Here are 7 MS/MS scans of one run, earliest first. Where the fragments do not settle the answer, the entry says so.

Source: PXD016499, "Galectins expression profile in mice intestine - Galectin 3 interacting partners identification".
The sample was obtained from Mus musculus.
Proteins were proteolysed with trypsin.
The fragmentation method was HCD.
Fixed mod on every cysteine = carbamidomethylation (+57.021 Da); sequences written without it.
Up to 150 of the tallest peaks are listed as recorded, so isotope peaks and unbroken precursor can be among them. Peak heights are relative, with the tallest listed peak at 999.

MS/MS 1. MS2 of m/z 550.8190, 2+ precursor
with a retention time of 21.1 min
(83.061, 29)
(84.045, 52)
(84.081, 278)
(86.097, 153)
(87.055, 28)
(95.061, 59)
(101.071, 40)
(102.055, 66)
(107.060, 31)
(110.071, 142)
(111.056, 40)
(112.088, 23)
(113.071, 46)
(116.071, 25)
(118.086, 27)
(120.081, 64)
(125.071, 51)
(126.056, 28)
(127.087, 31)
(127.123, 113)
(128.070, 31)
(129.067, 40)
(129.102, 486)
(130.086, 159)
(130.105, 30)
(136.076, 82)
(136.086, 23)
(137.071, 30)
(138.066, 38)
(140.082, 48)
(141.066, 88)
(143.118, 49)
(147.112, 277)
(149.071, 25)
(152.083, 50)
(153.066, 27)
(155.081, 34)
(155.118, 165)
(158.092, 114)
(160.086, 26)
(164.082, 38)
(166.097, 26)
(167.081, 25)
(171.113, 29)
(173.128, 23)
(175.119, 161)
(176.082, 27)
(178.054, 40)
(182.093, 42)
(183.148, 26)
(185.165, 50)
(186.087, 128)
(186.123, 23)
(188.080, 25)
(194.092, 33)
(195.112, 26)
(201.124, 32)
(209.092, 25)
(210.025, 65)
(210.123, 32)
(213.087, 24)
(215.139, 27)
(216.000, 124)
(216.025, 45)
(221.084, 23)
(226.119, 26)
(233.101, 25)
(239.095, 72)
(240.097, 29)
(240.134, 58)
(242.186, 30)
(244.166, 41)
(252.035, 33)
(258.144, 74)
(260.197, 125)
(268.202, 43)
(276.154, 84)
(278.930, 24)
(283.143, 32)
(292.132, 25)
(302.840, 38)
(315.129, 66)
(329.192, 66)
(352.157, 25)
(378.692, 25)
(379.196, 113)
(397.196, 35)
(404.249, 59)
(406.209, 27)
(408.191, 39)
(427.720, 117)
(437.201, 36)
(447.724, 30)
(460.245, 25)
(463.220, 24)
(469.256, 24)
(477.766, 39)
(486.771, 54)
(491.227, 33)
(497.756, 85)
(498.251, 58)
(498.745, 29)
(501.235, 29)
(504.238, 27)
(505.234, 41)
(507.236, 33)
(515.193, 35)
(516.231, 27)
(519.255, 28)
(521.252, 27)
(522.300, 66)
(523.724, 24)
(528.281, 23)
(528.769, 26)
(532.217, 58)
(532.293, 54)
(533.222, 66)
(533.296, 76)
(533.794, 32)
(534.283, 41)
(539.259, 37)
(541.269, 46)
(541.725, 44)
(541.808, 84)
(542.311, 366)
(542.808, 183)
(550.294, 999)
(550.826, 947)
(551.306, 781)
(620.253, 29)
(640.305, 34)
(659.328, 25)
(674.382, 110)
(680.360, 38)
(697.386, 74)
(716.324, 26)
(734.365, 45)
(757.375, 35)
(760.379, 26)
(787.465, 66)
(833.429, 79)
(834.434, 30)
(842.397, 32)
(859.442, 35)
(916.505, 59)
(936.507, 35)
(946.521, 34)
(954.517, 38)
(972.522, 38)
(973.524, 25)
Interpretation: [+26.0157]-KLVNTDKEK
Reliability: likely
Alternative assignments: none found
Precursor neutral mass: 1099.623 Da
Ions assigned: 84.045 (E-H2O immonium), 84.081 (K-NH3 immonium), 86.097 (L/I immonium), 87.055 (N immonium), 102.055 (E immonium), 127.123 (a1), 129.102 (y1-H2O), 130.086 (y1-NH3), 130.105 (y1-H2O+i), 147.112 (y1), 155.118 (b1), 258.144 (y2-H2O), 268.202 (b2), 276.154 (y2), 404.249 (y3), 469.256 (b8-NH3^2), 477.766 (b8^2), 541.808 (precursor-H2O^2), 680.360 (b6-NH3), 697.386 (b6), 734.365 (y6), 833.429 (y7), 834.434 (y7+i), 936.507 (b8-H2O), 946.521 (y8), 954.517 (b8)

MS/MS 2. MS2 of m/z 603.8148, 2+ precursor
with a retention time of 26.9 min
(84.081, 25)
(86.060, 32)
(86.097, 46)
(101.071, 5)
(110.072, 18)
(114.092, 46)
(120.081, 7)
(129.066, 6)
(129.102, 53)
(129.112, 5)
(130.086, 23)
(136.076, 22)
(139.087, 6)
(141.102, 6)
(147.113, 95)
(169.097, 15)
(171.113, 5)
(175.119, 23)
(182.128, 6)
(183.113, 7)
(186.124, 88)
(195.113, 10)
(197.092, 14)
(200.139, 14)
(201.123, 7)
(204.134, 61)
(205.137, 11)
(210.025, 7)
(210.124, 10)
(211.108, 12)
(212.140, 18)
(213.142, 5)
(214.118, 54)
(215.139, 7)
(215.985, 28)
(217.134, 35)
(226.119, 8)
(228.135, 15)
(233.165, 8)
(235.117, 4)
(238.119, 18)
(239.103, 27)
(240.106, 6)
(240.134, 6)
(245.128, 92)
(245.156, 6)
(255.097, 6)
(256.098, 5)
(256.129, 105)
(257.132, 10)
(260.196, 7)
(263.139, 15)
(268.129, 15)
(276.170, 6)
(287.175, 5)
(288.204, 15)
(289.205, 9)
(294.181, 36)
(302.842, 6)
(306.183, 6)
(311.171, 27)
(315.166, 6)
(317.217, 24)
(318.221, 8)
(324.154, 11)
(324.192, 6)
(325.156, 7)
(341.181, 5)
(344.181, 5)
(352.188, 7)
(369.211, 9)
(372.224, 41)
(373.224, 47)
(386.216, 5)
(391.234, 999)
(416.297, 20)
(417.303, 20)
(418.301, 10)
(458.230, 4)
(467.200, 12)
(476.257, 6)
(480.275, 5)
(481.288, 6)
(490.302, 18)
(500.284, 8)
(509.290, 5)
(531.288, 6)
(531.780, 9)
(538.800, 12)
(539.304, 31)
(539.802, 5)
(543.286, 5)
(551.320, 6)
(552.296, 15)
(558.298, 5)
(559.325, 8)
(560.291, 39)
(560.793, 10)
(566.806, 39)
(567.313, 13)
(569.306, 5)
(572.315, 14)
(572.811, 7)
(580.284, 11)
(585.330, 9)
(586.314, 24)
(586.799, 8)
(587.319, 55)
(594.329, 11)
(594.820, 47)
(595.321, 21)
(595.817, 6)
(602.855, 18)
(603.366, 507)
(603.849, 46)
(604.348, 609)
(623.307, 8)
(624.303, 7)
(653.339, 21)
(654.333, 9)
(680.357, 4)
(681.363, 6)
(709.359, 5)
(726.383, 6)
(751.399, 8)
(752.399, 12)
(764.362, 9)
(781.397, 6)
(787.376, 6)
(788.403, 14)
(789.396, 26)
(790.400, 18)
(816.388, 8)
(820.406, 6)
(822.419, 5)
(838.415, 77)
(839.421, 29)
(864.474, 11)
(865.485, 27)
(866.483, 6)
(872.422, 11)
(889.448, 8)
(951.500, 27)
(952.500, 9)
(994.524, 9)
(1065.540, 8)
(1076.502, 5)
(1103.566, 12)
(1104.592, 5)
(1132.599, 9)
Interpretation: [+42.0106]-VNIGQGSHPQK
Reliability: very likely
Alternative assignments: none found
Modified residues: acetylation on the N-terminus; Formula: C51H83N17O17; Calculated monoisotopic mass: 1205.6153 Da; Matched intensity: 16%; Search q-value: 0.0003; Taxon: Mus musculus; Precursor neutral mass: 1205.615 Da; Order taken from the database: G6-H8, P9-Q10
Ions assigned: 84.081 (K-NH3 immonium), 86.097 (L/I immonium), 101.071 (Q immonium), 110.072 (H immonium), 114.092 (a1), 129.102 (y1-H2O), 130.086 (y1-NH3), 147.113 (y1), 228.135 (a2), 238.119 (b2-H2O), 239.103 (b2-NH3), 240.106 (b2-NH3+i), 256.129 (b2), 257.132 (b2+i), 352.188 (b3-NH3), 369.211 (b3), 372.224 (y3), 476.257 (y9^2), 653.339 (y6), 764.362 (y7-NH3), 781.397 (y7), 820.406 (y8-H2O), 838.415 (y8), 839.421 (y8+i), 951.500 (y9), 952.500 (y9+i), 1065.540 (y10)

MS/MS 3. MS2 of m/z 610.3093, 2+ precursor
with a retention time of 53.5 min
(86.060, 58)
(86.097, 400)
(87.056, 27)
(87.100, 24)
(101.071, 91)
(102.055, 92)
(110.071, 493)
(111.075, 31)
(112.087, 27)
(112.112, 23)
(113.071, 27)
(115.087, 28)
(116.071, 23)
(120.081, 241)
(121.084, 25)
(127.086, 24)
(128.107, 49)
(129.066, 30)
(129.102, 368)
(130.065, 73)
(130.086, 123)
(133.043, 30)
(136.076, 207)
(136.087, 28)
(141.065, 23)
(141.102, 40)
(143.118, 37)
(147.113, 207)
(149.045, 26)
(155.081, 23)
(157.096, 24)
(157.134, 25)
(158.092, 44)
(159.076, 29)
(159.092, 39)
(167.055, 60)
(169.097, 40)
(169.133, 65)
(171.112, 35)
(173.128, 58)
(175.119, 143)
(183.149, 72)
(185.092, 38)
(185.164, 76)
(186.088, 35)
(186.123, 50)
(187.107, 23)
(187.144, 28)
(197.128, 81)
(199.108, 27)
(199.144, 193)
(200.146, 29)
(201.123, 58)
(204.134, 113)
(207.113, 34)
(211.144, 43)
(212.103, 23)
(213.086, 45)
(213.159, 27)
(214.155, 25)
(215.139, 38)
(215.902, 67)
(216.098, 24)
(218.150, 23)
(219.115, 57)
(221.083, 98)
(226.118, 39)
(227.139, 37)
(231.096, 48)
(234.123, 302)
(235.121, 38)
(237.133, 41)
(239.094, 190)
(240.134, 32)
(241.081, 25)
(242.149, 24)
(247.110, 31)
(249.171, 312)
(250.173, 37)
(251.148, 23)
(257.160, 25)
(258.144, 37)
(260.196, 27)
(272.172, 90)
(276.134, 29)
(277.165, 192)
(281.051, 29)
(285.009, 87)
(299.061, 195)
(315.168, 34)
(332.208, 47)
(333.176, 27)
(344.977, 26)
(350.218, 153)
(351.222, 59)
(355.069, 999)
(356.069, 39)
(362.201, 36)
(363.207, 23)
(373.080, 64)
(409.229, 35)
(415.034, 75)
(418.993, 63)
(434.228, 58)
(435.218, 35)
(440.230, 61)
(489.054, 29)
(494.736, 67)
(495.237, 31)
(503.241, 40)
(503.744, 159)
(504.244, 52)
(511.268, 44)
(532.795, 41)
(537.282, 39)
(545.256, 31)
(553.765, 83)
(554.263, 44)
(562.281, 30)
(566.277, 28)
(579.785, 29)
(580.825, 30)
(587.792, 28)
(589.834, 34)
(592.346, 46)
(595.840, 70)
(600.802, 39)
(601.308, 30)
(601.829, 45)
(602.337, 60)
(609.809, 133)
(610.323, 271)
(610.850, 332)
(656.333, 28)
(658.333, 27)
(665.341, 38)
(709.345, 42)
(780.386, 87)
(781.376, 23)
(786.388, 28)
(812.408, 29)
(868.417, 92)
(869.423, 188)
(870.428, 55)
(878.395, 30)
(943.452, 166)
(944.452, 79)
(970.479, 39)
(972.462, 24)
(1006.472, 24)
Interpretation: [+26.0157]-LHYAFQTEGK
Reliability: likely
Alternative assignments: none found
Precursor neutral mass: 1218.604 Da
Ions assigned: 86.097 (L/I immonium), 87.100 (L/I immonium+i), 101.071 (Q immonium), 102.055 (E immonium), 110.071 (H immonium), 111.075 (H immonium+i), 112.112 (a1), 120.081 (F immonium), 121.084 (F immonium+i), 129.102 (y1-H2O), 130.086 (y1-NH3), 136.076 (Y immonium), 147.113 (y1), 186.123 (y2-H2O), 187.107 (y2-NH3), 204.134 (y2), 249.171 (a2), 250.173 (a2+i), 277.165 (b2), 315.168 (y3-H2O), 333.176 (y3), 434.228 (y4), 435.218 (b7-H2O^2), 440.230 (b3), 511.268 (b4), 545.256 (y5-NH3), 562.281 (y5), 658.333 (b5), 709.345 (y6), 780.386 (y7), 786.388 (b6), 869.423 (b7-H2O), 870.428 (b7-H2O+i), 943.452 (y8), 944.452 (y8+i)

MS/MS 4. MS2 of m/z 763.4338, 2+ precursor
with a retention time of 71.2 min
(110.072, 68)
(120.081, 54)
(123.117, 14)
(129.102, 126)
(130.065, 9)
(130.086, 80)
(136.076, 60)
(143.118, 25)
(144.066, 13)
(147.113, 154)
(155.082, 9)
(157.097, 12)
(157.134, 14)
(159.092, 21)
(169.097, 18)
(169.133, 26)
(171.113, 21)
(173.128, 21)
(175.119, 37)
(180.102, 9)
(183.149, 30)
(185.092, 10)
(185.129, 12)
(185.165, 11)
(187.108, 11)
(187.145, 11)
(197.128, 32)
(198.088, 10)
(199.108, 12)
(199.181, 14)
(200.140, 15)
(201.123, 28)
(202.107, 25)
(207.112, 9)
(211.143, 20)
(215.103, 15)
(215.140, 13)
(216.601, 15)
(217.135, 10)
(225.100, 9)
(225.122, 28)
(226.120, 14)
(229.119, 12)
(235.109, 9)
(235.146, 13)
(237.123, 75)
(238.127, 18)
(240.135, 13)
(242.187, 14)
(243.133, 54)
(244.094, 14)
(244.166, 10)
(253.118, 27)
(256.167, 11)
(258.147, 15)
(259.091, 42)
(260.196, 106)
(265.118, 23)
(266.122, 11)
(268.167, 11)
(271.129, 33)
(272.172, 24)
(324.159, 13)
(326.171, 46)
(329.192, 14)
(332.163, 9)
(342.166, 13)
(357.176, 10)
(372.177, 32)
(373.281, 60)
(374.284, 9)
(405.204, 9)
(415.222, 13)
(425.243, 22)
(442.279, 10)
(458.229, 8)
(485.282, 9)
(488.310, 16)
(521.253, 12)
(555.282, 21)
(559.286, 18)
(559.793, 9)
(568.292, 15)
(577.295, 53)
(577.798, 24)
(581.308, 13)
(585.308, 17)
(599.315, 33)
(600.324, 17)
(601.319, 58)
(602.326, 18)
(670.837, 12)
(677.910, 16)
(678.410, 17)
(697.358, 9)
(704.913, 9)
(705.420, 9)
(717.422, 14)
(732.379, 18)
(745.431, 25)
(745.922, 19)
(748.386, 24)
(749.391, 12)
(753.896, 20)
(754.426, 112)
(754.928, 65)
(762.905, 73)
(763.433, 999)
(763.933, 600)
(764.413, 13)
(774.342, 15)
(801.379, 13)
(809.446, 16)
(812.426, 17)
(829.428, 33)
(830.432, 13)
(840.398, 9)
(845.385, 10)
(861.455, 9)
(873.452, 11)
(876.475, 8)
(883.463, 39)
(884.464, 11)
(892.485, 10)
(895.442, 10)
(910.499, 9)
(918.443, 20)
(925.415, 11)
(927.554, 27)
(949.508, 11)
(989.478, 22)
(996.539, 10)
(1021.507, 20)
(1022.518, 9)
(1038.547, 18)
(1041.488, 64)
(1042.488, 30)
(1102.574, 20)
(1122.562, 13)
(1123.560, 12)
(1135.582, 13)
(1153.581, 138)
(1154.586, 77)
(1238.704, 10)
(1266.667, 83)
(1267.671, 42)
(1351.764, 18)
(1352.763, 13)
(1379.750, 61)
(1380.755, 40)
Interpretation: [+42.0106]-EVATRPLTQDLLK
Reliability: toss-up
Alternative assignments: none found
Precursor neutral mass: 1524.853 Da
Ions assigned: 129.102 (y1-H2O), 130.086 (y1-NH3), 144.066 (a1), 147.113 (y1), 242.187 (y2-H2O), 243.133 (a2), 253.118 (b2-H2O), 260.196 (y2), 271.129 (b2), 324.159 (b3-H2O), 329.192 (int(ATR)), 342.166 (b3), 357.176 (int(QDL)), 373.281 (y3), 374.284 (y3+i), 488.310 (y4), 568.292 (b10-H2O^2), 577.295 (b10^2), 577.798 (b10^2+i), 581.308 (b5-H2O), 599.315 (b5), 600.324 (b5+i), 677.910 (y12^2), 678.410 (y12^2+i), 754.426 (precursor-H2O^2), 754.928 (precursor-H2O^2+i), 763.433 (precursor^2), 763.933 (precursor^2+i), 809.446 (b7), 892.485 (b8-H2O), 910.499 (b8), 927.554 (y8), 1038.547 (b9), 1135.582 (b10-H2O), 1153.581 (b10), 1154.586 (b10+i), 1238.704 (y11-NH3), 1266.667 (b11), 1267.671 (b11+i), 1351.764 (a12), 1352.763 (a12+i), 1379.750 (b12), 1380.755 (b12+i)

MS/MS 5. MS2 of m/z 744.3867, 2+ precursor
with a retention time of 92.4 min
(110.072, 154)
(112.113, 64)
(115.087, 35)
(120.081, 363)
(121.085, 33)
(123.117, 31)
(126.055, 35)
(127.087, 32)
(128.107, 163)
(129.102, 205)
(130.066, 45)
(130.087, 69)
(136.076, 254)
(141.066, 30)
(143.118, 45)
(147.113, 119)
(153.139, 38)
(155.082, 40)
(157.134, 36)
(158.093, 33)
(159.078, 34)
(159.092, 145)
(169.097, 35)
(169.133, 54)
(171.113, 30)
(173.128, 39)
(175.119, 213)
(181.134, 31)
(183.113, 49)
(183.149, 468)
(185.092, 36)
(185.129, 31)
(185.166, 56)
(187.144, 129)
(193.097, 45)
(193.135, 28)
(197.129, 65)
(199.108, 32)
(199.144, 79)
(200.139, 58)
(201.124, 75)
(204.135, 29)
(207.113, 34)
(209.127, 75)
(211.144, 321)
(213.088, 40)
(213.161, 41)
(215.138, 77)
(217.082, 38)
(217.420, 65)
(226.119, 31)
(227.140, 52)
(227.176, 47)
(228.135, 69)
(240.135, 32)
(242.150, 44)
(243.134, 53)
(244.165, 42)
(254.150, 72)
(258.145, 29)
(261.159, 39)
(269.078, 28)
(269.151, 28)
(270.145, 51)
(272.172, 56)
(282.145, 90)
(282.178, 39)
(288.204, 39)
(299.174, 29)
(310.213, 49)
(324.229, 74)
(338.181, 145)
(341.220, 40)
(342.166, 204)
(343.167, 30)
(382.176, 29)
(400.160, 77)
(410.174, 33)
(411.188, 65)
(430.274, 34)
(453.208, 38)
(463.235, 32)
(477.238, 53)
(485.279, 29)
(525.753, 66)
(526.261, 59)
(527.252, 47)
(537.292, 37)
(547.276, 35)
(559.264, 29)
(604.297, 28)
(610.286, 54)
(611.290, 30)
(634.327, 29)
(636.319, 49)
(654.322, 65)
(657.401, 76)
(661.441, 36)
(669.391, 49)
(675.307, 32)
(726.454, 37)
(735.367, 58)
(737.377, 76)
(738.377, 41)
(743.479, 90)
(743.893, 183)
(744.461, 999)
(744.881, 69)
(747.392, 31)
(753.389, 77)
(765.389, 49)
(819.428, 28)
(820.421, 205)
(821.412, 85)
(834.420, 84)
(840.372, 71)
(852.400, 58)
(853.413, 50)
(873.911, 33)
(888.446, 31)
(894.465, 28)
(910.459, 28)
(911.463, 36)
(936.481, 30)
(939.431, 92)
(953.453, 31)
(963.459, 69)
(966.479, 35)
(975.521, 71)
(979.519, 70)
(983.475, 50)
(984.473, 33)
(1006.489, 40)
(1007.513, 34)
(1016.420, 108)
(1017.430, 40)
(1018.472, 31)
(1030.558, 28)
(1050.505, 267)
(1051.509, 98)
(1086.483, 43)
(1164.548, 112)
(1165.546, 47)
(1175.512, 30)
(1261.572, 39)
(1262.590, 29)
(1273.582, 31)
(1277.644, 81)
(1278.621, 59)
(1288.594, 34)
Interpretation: [+26.0157]-AILNPLCQVDYR
Reliability: likely
Alternative assignments: none found
Precursor neutral mass: 1486.759 Da
Ions assigned: 136.076 (Y immonium), 158.093 (y1-NH3), 175.119 (y1), 183.149 (a2), 193.135 (b2-H2O), 211.144 (b2), 324.229 (b3), 338.181 (y2), 341.220 (int(ILN)), 453.208 (y3), 477.238 (y7^2), 525.753 (y8^2), 840.372 (y6), 936.481 (b8), 953.453 (y7), 1050.505 (y8), 1051.509 (y8+i), 1164.548 (y9), 1165.546 (y9+i), 1277.644 (y10)

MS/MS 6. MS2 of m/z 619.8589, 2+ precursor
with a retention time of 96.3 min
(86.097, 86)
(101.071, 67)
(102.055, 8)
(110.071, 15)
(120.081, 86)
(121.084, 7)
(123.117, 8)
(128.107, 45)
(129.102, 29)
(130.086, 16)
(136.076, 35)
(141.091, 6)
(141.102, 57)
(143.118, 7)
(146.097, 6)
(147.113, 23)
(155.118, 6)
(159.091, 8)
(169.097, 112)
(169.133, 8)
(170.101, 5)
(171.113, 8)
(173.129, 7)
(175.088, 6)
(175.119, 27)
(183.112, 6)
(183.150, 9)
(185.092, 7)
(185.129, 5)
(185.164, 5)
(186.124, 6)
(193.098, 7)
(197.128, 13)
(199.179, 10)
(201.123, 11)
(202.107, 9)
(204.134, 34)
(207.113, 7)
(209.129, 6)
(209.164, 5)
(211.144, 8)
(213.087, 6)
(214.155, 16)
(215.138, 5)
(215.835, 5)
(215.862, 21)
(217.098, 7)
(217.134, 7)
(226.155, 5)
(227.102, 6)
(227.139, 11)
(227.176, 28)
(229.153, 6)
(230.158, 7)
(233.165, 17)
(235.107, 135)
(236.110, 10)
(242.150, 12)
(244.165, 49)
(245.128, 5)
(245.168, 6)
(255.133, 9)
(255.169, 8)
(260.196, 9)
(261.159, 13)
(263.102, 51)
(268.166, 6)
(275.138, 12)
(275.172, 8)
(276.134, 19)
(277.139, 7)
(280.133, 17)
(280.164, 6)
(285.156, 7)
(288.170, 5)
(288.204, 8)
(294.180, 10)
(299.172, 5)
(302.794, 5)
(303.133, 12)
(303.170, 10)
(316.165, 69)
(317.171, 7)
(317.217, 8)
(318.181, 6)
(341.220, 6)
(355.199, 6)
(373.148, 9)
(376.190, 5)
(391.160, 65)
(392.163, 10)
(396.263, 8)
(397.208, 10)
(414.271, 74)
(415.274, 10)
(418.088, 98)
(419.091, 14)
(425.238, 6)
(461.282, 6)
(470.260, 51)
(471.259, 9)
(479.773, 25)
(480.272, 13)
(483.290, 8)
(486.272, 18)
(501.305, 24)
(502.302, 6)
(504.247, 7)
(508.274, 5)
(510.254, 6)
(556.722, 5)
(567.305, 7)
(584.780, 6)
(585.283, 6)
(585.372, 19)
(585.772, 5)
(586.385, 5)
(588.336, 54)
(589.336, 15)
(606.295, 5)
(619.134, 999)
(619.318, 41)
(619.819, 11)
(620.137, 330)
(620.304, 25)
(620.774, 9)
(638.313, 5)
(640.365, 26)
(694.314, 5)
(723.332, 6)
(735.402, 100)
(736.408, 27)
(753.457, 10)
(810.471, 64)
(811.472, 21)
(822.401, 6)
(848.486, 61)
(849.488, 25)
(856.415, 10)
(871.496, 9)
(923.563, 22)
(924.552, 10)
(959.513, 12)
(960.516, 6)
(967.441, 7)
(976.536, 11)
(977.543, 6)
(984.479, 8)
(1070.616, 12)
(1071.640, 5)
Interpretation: [+26.0157]-AAFIGIGLPEPK
Reliability: very likely
Alternative assignments: none found
Modified residues: an acetaldehyde adduct on the N-terminus; Calculated monoisotopic mass: 1237.7071 Da; Matched intensity: 21%; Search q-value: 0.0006; Taxon: Mus musculus; Precursor neutral mass: 1237.703 Da; Order taken from the database: A1-A2, G7-L8, P9-E10
Ions assigned: 86.097 (L/I immonium), 102.055 (E immonium), 120.081 (F immonium), 121.084 (F immonium+i), 129.102 (y1-H2O), 130.086 (y1-NH3), 141.102 (a2), 147.113 (y1), 169.097 (b2), 170.101 (b2+i), 226.155 (y2-H2O), 227.139 (y2-NH3), 244.165 (y2), 245.168 (y2+i), 268.166 (int(GLP)), 288.170 (a3), 316.165 (b3), 317.171 (b3+i), 318.181 (int(FIG)), 341.220 (int(IGIG)), 355.199 (y3-H2O), 397.208 (int(GLPE)), 470.260 (y4), 471.259 (y4+i), 486.272 (b5), 640.365 (y6), 810.471 (y8), 811.472 (y8+i), 923.563 (y9), 1070.616 (y10)

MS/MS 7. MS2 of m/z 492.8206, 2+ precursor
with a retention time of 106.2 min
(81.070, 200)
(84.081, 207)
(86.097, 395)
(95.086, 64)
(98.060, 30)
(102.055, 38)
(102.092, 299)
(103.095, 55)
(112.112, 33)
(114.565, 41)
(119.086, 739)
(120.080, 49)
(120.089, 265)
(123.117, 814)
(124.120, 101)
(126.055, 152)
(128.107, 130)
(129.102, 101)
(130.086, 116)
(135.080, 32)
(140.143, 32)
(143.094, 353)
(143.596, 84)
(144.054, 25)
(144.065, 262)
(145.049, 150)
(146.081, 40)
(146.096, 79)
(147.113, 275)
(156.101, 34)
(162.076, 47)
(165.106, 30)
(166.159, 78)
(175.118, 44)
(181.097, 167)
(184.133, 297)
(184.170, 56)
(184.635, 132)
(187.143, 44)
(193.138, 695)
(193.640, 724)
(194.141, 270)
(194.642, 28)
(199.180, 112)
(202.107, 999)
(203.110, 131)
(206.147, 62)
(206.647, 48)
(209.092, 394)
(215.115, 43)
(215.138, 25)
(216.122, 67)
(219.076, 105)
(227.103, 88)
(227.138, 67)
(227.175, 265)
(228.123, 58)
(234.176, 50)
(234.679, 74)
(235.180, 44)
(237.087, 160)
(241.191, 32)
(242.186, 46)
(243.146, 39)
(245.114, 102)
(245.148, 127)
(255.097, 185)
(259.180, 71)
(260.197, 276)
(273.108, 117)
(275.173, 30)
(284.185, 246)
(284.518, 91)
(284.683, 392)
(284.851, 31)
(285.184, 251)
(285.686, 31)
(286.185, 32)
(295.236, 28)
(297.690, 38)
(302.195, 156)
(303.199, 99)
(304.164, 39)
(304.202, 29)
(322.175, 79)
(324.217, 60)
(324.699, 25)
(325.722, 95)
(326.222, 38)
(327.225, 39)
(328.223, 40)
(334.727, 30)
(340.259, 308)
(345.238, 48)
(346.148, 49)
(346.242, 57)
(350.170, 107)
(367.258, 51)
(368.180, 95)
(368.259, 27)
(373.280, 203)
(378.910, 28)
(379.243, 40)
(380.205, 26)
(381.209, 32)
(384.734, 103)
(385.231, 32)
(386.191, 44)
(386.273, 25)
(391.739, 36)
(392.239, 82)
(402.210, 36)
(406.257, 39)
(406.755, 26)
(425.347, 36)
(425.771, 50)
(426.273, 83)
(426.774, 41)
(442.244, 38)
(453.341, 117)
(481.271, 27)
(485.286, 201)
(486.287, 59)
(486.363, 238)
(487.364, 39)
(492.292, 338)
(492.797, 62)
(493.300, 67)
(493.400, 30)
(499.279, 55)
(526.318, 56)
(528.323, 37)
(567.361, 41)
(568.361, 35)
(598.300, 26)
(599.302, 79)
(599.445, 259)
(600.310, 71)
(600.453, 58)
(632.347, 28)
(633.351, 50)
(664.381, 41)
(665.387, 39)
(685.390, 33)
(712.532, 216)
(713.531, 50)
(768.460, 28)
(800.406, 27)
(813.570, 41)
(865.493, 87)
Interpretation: [+42.0106]-ETLLLLLK
Reliability: very likely
Alternative assignments: none found
Modified residues: acetylation on the N-terminus; Formula: C47H85N9O13; Calculated monoisotopic mass: 983.6267 Da; Matched intensity: 19%; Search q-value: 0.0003; Precursor neutral mass: 983.627 Da; Order taken from the database: none
Ions assigned: 84.081 (K-NH3 immonium), 86.097 (L/I immonium), 102.055 (E immonium), 129.102 (y1-H2O), 130.086 (y1-NH3), 144.065 (a1), 147.113 (y1), 242.186 (y2-H2O), 245.114 (a2), 255.097 (b2-H2O), 260.197 (y2), 273.108 (b2), 368.180 (b3-H2O), 373.280 (y3), 386.191 (b3), 481.271 (b4-H2O), 486.363 (y4), 487.364 (y4+i), 499.279 (b4), 599.445 (y5), 600.453 (y5+i), 712.532 (y6), 713.531 (y6+i), 813.570 (y7)